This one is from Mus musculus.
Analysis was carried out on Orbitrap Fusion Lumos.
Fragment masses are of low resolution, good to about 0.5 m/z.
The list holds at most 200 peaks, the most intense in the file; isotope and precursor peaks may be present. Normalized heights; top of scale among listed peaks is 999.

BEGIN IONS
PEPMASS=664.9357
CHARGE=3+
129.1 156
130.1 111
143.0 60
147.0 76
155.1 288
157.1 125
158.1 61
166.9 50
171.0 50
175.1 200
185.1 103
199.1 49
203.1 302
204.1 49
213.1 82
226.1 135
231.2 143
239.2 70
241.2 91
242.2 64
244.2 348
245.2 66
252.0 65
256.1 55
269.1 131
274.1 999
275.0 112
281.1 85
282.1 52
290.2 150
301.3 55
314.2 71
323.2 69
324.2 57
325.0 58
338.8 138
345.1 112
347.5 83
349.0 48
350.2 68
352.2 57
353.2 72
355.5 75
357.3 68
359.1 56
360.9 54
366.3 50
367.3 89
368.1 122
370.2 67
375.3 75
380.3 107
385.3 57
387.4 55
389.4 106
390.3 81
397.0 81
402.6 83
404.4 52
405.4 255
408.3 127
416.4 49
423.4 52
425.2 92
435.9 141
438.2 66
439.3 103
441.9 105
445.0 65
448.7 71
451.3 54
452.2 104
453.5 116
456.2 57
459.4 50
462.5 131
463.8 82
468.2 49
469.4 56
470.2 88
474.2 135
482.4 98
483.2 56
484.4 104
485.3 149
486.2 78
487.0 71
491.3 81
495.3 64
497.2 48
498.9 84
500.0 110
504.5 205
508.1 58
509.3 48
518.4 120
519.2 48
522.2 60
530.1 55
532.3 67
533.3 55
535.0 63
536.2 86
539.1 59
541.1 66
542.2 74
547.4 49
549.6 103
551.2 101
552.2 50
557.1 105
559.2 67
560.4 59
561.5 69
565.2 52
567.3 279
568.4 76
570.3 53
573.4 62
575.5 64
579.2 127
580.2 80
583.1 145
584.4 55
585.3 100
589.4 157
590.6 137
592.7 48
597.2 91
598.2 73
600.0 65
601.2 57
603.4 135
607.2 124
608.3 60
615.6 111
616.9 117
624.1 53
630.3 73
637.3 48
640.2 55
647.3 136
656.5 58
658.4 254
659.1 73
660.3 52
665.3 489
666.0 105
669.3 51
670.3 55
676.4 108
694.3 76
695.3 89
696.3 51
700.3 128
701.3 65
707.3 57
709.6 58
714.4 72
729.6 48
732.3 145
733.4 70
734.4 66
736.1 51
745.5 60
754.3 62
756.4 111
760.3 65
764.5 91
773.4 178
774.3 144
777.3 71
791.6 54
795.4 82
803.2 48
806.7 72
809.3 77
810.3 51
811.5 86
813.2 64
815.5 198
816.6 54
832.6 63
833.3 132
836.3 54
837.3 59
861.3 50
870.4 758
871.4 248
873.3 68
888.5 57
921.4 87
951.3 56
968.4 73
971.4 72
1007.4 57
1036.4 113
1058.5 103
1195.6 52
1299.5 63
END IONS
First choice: VMHTQCHSTPDS(+79.97)AEDVR
Assignment confidence: 0.90
Other candidates: VMHTQCHST(+79.97)PDSAEDVR (confidence 0.05)
Chemical formula: C76H122N25O32PS2 | Error: -0.7 ppm | Observed mass: 1991.785 Da | Order not shown by the fragments: V1-M2, T4-Q5, S8-T9, E14-D15
Annotation under the best match: 274.1 (y(2)+), 870.4 (y(8)-H3PO4+), 203.1 (a(2)+), 658.4 (y(6)-H3PO4+), 871.4 (y(7)+), 175.1 (y(1)+), 773.4 (y(7)-H3PO4+), 589.4 (y(5)+), 231.2 (b(2)+), 647.3 (y(11)++), 700.3 (b(6)+), 368.1 (b(3)+), 518.4 (y(4)+), 756.4 (y(6)+), 1058.5 (y(10)-H3PO4+), 764.5 (y(14)-H3PO4++), 597.2 (b(5)+), 811.5 (b(15)-H3PO4++), 968.4 (y(8)+), 971.4 (y(9)-H3PO4+), 701.3 (b(6)+ 13C), 837.3 (b(7)+), 1195.6 (y(11)-H3PO4+), 519.2 (y(4)+ 13C)